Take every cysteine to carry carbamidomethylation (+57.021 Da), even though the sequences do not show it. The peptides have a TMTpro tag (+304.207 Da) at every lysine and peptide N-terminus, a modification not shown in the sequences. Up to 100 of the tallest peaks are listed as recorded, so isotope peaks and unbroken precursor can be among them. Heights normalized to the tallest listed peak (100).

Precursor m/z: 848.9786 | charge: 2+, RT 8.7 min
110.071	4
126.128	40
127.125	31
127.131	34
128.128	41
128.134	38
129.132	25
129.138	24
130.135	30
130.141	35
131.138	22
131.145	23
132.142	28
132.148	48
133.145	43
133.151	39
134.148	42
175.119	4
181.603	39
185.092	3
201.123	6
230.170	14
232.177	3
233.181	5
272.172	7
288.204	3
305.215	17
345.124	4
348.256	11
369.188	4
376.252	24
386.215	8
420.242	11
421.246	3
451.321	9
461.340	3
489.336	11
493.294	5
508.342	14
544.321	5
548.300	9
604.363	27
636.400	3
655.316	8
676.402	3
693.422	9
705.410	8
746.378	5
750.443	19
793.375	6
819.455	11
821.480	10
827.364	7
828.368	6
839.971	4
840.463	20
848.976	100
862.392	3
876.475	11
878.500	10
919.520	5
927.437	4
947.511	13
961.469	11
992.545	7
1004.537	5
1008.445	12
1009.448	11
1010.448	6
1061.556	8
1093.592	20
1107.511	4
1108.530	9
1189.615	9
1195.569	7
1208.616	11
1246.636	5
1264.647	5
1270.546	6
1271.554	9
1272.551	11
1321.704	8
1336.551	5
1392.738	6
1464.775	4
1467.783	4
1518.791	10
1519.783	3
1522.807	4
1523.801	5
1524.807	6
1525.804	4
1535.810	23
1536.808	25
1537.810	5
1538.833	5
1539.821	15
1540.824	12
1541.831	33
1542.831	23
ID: AIDTNGAGGQGK 99%
Mods: only the fixed ones | Calculated mass: 1695.9401 Da | Matched intensity: 68% | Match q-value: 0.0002 | Protein match: Filamin-B (Flnb, Q80X90) | Neutral mass: 1695.943 Da | Order not shown by the fragments: none
Marked peaks: reporter 126.13, reporter 127.13, reporter 127.13, reporter 128.13, reporter 128.13, reporter 129.13, reporter 129.14, reporter 130.14, reporter 130.14, reporter 131.14, reporter 131.15, reporter 132.14, reporter 132.15, reporter 133.15, reporter 133.15, reporter 134.15, intact tag 305.22, a1 348.26, b1 376.25, y1 451.32, a2 461.34, b2 489.34, y2 508.34, b3 604.36, y3 636.40, y4-NH3 676.40, y4 693.42, b4 705.41, y5 750.44, b5 819.46, y6 821.48, p-H2O++ 839.97, p-NH3++ 840.46, p++ 848.98, b6 876.48, y7 878.50, a7 919.52, b7 947.51, y8 992.55, b8 1004.54, b9 1061.56, y9 1093.59, b10 1189.62, y10 1208.62, b11 1246.64, y11 1321.70

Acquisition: The origin of the sample is Mus musculus. Sample conditions: multiplex: pooled TMTpro-16plex channels of mixed experimental conditions. Digestion of the proteins employed trypsin. The spectra come from Orbitrap Eclipse, and fragmentation was by HCD.